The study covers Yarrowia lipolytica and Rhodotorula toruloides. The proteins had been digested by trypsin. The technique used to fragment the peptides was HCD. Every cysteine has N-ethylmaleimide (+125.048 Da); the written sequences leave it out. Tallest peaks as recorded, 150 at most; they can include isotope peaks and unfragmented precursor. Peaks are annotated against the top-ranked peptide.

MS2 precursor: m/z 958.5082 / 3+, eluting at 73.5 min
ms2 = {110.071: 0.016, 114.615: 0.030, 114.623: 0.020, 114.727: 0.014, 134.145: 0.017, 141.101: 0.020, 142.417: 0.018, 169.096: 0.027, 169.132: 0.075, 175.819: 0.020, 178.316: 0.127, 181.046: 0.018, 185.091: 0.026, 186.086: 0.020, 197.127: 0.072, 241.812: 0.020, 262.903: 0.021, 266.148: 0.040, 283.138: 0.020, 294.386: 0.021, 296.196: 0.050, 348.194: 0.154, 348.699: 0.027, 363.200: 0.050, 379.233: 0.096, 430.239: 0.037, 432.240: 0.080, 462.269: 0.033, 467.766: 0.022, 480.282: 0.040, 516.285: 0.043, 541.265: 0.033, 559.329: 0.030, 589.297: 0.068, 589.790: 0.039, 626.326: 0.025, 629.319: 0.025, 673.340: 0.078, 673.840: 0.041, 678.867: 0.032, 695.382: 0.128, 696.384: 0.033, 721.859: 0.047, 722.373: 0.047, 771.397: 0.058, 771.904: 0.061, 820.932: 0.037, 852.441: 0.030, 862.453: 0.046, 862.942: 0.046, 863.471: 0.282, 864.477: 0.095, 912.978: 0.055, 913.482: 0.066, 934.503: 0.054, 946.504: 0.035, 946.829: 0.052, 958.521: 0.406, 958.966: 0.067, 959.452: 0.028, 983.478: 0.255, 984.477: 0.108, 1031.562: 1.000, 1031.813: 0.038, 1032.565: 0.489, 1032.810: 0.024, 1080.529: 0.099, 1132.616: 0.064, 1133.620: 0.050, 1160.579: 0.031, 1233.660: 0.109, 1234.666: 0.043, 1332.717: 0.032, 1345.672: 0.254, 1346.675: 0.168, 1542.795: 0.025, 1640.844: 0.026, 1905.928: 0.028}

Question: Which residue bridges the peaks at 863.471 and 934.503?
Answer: That is a gap of 71.032, so it matches alanine (A) (residue mass 71.037).

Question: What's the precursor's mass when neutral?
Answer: 2872.503 Da; that is (m/z − 1.00728) times 3.

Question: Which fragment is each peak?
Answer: y4 = 430.24, y7 = 695.38, y7^2+ = 348.19, y9 = 863.47, y9^2+ = 432.24, y10 = 934.50, y10^2+ = 467.77, y11 = 1031.56, y11^2+ = 516.29, y12 = 1132.62, y13 = 1233.66, y14 = 1332.72, b2 = 186.09, b3 = 283.14, b8 = 852.44, b9 = 983.48, b10 = 1080.53, b11^2+ = 589.30, b13 = 1345.67, b13^2+ = 673.34, b14^2+ = 721.86, b15^2+ = 771.40, b16 = 1640.84, b16^2+ = 820.93, b6-18 = 626.33, b17-18^2+ = 862.45, b17-17^2+ = 862.94, b18-18^2+ = 912.98, internal-PA-28 = 141.10, internal-PA = 169.10, internal-PV-28 = 169.13, internal-PV = 197.13, internal-PPA = 266.15, internal-PVV = 296.20, internal-PPPA = 363.20, internal-PPAPV = 462.27, H immonium = 110.07, y7^2+ 13C = 348.70, b13^2+ 13C = 673.84, y7 13C = 696.38, b15^2+ 13C = 771.90, y9 13C = 864.48, b18-18^2+ 13C = 913.48, b9 13C = 984.48, y11 13C = 1032.57, y12 13C = 1133.62, y13 13C = 1234.67, b13 13C = 1346.68

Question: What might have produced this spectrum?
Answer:
#1 ANPLTFAHMPPPAPVVTTPAPAPPAPASR 99%

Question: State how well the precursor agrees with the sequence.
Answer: The error is -1.1 ppm, given a calculated m/z of 958.5092.

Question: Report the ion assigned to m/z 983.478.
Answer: For m/z 983.478, the assignment is b9: the first 9 residues (ANPLTFAHM), charge 1+.

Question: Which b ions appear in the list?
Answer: b2, b3, b8, b9, b10, b11, b13, b14, b15 and b16.

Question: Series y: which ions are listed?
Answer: y4, y7, y9, y10, y11, y12, y13 and y14.